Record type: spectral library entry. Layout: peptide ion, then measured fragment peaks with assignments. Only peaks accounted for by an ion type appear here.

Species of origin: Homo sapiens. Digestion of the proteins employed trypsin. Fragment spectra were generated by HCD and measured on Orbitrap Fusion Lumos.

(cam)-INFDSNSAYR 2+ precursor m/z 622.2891
120.080[4.1] <immonium F>
136.075[18.6] <immonium Y>
143.117[100.0] <a1>
175.118[7.3] <y1>
285.154[30.3] <b2>
432.219[4.1] <b3>
530.222[5.7] <b4-17>
547.247[5.1] <b4>
610.291[11.0] <y5>
613.773[5.7] <p-17^2>
697.322[35.2] <y6>
812.349[39.5] <y7>
959.416[78.6] <y8>
1056.432[26.9] <y9-17>
1073.458[66.8] <y9>
Reliability: 0.85